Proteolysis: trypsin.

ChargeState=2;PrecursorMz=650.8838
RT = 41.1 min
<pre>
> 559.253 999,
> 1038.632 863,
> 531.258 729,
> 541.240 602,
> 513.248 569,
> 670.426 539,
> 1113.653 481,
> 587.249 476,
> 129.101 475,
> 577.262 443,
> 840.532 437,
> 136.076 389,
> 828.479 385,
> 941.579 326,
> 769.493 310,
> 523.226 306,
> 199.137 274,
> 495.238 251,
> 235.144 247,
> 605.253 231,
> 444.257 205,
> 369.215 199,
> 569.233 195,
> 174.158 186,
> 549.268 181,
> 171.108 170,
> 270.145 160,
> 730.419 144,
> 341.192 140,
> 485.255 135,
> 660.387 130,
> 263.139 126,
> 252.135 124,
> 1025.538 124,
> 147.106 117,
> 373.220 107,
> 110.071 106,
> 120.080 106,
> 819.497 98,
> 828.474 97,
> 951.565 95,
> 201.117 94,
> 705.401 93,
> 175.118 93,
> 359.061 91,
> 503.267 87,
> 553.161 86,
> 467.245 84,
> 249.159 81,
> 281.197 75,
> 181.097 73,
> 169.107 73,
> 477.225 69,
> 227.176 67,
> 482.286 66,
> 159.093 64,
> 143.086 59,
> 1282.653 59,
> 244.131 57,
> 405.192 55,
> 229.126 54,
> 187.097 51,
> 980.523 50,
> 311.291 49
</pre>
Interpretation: VYPTAVILAPTR
Assignment confidence: 0.99
PTMs: none | Chemical formula: C61H101N15O16 | Intensity explained: 30% | Bonds covered: 8 of 11 | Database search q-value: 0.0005 | Order not fixed by the main ion series: V1-Y2, P10-T11
Interpreted peaks:
136.076 → imm Y
175.118 → y1
235.144 → a2
252.135 → int PTA-H2O
263.139 → b2
270.145 → int PTA
369.215 → int PTAV
373.220 → y3
444.257 → y4
670.426 → y6
769.493 → y7
840.532 → y8
941.579 → y9
1038.632 → y10